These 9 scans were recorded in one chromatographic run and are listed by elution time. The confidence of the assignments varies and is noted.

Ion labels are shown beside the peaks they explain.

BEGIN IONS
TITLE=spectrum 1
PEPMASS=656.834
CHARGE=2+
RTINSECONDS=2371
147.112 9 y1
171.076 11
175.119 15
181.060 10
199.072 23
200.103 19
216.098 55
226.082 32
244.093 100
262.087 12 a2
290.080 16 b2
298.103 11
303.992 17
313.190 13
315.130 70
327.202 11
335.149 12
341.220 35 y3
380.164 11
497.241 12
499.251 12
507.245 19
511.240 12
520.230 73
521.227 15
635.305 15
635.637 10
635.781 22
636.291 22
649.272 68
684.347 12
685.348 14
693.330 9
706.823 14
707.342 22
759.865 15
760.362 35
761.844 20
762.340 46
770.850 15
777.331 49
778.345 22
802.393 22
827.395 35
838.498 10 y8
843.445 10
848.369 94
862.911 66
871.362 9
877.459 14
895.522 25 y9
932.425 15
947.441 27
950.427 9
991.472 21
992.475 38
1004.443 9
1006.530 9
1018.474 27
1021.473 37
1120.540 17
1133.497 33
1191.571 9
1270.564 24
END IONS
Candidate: C(+57.02)EQGPSIVTPPK
Confidence: tentative, 45%

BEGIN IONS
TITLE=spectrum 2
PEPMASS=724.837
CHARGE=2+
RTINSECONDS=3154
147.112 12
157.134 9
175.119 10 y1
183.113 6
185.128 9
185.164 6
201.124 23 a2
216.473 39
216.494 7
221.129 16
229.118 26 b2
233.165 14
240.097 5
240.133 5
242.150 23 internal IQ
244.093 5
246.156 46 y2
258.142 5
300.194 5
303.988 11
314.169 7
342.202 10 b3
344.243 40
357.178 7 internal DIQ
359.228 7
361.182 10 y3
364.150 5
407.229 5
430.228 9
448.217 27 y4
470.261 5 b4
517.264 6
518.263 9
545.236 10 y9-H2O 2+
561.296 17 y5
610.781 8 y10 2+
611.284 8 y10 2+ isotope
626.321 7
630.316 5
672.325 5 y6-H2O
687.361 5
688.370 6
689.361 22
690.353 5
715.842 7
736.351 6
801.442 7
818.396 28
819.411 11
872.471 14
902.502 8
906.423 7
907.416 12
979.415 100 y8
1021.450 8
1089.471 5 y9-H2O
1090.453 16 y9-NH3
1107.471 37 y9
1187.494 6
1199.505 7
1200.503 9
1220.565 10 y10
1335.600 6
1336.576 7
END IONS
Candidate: LDIQC(+57.02)EQ(+0.98)LSDAR
Confidence: fair, 75%
Other possibilities: LDIQ(+0.98)C(+57.02)EQLSDAR (speculative, 5%)
Too few site-determining ions to place the modification firmly.

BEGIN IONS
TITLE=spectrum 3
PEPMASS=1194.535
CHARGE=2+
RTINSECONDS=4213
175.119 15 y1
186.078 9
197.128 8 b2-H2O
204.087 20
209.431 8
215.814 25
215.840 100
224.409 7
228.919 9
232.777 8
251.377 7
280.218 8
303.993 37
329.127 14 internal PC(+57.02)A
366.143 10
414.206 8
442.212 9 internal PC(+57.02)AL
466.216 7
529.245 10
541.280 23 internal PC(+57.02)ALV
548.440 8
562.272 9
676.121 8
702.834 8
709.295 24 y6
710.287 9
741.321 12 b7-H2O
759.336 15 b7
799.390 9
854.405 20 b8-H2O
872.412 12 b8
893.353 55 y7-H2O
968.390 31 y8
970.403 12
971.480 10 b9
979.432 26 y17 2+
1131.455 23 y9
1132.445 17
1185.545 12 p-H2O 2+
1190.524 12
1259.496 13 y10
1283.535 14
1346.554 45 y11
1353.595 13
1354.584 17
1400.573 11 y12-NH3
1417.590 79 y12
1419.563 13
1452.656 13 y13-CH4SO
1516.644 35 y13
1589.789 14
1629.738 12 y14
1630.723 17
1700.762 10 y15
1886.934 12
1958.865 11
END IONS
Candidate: LTESPC(+57.02)ALVASQYGW(+15.99)SGNM(+15.99)ER
Confidence: fair, 75%

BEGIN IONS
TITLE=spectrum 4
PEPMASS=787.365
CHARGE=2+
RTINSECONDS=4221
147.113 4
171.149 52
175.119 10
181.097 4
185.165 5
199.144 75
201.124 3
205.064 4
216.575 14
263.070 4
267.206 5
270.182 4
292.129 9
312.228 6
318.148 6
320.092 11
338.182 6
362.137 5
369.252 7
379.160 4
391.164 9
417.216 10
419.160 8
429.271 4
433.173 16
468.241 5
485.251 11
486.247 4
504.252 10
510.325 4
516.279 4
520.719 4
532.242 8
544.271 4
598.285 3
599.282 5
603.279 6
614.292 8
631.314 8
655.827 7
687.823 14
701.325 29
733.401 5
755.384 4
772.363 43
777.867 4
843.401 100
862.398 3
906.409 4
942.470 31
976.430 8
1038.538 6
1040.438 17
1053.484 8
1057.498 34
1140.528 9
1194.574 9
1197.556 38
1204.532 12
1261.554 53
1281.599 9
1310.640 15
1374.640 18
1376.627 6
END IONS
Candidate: unassigned

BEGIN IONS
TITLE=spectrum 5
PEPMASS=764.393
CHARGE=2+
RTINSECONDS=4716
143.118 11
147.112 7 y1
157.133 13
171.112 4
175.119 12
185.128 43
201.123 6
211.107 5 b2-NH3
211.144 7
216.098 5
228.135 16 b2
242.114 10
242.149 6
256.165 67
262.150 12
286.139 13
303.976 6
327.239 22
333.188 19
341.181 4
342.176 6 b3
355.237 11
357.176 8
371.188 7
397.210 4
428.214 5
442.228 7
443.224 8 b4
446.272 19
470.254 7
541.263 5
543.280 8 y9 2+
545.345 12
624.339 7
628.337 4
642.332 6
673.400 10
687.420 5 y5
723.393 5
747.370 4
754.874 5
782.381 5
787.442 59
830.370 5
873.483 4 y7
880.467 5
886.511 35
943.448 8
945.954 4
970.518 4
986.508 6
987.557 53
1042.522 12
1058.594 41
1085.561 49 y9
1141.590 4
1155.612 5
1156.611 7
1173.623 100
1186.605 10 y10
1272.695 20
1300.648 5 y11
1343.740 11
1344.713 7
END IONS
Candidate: LNNTPDADWLQLK
Confidence: fair, 80%

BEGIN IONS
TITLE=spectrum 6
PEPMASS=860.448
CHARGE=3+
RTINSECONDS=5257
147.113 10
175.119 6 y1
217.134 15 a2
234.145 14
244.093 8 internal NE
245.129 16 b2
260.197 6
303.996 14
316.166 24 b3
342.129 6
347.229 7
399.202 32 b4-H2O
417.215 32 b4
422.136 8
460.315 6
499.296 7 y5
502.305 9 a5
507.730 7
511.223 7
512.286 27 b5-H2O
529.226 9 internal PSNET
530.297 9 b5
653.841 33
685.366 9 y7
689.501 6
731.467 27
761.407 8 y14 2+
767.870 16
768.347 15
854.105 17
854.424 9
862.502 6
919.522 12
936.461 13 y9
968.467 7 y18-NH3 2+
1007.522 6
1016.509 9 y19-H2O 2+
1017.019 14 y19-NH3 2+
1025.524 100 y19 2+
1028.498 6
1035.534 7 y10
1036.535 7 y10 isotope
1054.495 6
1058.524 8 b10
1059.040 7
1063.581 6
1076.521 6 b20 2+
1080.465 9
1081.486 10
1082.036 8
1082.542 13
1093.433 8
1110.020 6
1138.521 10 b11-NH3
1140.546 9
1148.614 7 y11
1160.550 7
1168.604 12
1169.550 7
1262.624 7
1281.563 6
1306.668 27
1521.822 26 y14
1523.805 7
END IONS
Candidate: PFATIPSNETPLYLVNHGEAGPVR
Confidence: firm, 99%

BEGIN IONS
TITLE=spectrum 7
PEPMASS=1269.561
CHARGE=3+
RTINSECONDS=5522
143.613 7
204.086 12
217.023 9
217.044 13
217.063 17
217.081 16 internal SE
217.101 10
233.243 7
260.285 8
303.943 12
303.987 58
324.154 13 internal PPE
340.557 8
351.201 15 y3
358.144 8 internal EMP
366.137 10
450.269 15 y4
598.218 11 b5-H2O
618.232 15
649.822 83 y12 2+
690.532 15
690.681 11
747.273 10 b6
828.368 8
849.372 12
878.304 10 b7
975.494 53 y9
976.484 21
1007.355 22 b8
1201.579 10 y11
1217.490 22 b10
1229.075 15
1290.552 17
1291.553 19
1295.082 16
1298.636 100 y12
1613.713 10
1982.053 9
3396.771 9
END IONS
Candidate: EEMPEMMEPIPASESSVDELM(+15.99)QPPEPQANDVGFK via the M+2 peak
Confidence: tentative, 55%
Other possibilities: EEMPEMMEPIP(+15.99)ASESSVDELMQPPEPQANDVGFK via the M+2 peak (speculative, 25%); EEMPEMMEPIPASESSVDELM(+15.99)Q(+0.98)PPEPQANDVGFK via the M+1 peak (speculative, 10%)

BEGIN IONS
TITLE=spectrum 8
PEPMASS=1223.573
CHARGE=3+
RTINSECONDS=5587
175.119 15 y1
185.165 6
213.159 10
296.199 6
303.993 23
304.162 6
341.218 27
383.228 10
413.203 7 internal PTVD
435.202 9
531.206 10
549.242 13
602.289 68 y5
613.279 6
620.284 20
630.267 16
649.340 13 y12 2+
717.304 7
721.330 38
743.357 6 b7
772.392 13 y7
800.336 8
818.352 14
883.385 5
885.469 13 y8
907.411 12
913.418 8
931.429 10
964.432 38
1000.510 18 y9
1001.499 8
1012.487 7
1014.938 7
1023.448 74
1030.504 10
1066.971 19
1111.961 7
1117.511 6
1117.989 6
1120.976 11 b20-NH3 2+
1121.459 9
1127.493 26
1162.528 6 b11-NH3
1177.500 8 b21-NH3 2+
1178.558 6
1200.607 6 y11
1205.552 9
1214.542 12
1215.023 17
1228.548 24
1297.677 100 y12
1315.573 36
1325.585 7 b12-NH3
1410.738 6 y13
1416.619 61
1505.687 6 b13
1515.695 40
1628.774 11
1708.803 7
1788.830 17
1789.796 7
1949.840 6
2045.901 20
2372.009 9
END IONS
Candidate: QTWAGQAGHLEYYSDYADNSIPTVDLGIPNTDR via the M+1 peak
Confidence: good, 85%

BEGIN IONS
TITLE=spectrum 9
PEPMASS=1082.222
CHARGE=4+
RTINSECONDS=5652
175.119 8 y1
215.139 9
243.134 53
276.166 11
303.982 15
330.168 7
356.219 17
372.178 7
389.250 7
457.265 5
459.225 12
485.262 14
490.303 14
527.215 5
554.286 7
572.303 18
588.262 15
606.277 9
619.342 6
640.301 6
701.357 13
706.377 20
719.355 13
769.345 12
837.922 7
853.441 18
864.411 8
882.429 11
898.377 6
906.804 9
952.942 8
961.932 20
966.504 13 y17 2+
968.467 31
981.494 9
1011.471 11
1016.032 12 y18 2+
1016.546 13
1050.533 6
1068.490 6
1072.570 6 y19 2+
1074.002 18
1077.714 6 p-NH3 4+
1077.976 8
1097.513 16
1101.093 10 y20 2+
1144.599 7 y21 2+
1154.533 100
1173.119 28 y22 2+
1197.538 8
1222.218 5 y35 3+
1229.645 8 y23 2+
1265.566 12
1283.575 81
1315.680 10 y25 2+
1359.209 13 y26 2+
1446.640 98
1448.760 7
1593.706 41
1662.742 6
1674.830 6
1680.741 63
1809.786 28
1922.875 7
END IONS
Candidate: QC(+57.02)QDEDEDDDDDGASGDLGSGLVETQEHLREELGAPLGPR via the M+1 peak
Confidence: fair, 80%
Other possibilities: Q(+0.98)C(+57.02)QDEDEDDDDDGASGDLGSGLVETQEHLREELGAPLGPR (speculative, 5%)
The 1 Da shift has two readings: isotope or deamidation.

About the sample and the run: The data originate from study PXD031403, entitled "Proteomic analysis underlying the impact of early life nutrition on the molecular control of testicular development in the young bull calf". Derived from Bos taurus. Experimental condition: material: testes parenchyma. The proteins underwent trypsin digestion. Instrument: Q Exactive; fragmentation: HCD.